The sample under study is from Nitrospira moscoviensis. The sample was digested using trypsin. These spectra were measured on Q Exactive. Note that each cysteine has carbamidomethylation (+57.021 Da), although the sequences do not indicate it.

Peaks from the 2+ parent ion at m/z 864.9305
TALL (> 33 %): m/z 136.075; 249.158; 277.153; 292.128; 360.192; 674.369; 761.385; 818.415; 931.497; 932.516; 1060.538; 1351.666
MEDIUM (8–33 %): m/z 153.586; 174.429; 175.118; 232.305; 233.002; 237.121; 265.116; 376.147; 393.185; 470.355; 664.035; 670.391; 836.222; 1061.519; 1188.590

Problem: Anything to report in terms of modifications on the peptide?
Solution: No, none to report.

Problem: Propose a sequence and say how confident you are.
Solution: YLTYQEIGSPAIMSR (confidence 99%)

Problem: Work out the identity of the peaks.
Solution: 175.118 (y1 +R) | 393.185 (y3 +MS) | 674.369 (y6 +PAI) | 761.385 (y7 +S) | 818.415 (y8 +G) | 931.497 (y9 +I) | 1060.538 (y10 +E) | 1188.590 (y11 +Q) | 1351.666 (y12 +Y) | 277.153 (b2 +YL) | 360.192 (b3-H2O) | 249.158 (a2) | 237.121 (internal-TY-CO) | 265.116 (internal-TY) | 292.128 (internal-YQ) | 136.075 (imm(Y))